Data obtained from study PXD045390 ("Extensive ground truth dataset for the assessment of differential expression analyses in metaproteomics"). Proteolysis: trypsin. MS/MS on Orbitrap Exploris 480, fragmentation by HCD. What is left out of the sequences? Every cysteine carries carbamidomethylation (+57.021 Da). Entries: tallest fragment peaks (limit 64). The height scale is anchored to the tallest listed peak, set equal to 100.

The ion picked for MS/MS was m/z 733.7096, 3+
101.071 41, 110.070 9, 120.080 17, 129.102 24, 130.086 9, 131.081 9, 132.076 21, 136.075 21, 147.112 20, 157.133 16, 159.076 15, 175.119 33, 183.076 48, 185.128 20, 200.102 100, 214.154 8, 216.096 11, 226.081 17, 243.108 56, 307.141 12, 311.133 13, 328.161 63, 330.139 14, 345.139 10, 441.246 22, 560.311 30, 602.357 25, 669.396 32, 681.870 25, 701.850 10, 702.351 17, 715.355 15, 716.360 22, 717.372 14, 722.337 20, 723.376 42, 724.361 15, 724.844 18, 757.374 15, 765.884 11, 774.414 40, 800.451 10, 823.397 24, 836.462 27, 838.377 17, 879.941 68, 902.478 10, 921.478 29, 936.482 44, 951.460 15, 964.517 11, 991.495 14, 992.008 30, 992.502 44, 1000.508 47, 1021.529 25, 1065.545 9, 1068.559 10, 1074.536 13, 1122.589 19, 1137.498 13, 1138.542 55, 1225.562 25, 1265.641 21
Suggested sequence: AQQIIDQHGSSLFGDGEKLR (confidence 99%)
Cleavages seen: 12 of 19; Neutral mass: 2198.107 Da
Fragment matches: Imm-Q at 101.071 | Imm-H at 110.070 | Imm-F at 120.080 | y1 at 175.119 | b2-NH3 at 183.076 | b2 at 200.102 | b3-NH3 at 311.133 | b3 at 328.161 | b4 at 441.246 | y5 at 602.357 | y13^2+ at 701.850 | y13^2+ isotope at 702.351 | y7-NH3 at 757.374 | y14^2+ at 765.884 | y7 at 774.414 | y15^2+ at 823.397 | y16^2+ at 879.941 | y8 at 921.478 | y17^2+ at 936.482 | b9 at 991.495 | y18-NH3^2+ at 992.008 | y18-NH3^2+ isotope at 992.502 | y18^2+ at 1000.508 | y12 at 1265.641